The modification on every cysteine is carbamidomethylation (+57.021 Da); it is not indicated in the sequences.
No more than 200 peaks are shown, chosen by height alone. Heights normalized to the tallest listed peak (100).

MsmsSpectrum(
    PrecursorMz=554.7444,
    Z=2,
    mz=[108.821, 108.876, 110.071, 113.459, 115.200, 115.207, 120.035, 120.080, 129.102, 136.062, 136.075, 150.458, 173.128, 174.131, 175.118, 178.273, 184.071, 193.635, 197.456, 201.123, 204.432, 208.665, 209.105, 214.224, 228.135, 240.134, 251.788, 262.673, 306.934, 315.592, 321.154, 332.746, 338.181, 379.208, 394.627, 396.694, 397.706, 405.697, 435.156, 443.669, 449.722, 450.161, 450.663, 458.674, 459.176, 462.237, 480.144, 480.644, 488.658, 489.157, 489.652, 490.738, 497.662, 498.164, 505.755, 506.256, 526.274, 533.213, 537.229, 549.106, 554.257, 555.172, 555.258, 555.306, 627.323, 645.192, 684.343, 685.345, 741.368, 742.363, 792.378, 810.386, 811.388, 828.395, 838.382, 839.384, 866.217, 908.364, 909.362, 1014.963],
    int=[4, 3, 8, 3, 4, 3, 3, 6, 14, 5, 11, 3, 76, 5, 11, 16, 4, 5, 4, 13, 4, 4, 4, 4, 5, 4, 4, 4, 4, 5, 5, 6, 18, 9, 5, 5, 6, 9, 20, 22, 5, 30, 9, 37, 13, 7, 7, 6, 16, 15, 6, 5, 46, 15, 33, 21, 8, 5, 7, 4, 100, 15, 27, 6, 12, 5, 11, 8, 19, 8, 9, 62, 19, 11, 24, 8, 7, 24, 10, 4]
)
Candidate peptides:
1. SIS(ph)GGTFGFR (prob. 99%)
Formula: C46H70N13O17P
Precursor error: -0.7 ppm
Share of listed intensity explained: 36%
Bonds covered: 7 of 9
Stretches of unproven order: S1-I2, G8-F9
Ions assigned: 120.080 = Imm-F | 173.128 = a2 | 174.131 = a2 13C | 175.118 = y1 | 201.123 = b2 | 379.208 = y3 | 405.697 = y8-H3PO4 2+ | 462.237 = y9-H3PO4 2+ | 505.755 = precursor-H3PO4 2+ | 506.256 = precursor-H3PO4 2+ 13C | 526.274 = y4 | 627.323 = y5 | 684.343 = y6 | 685.345 = y6 13C | 741.368 = y7 | 742.363 = y7 13C | 810.386 = y8-H3PO4 | 811.388 = y8-H3PO4 13C | 908.364 = y8 | 909.362 = y8 13C

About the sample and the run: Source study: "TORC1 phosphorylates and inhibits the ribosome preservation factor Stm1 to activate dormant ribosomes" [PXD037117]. Species in the dataset: Saccharomyces cerevisiae and Homo sapiens. Cells lysed in guanidine HCl, reduced, alkylated with chloroacetamide, trypsin digested, C18 desalted, Fe(III)-IMAC phosphopeptide enrichment; EASY-nLC 1200 C18 nanoLC, Orbitrap Fusion Lumos DDA with HCD and Orbitrap MS2. Experimental condition: extract: phosphopeptides (Fe(III)-IMAC enrichment). Instrument for these spectra: Orbitrap Fusion Lumos.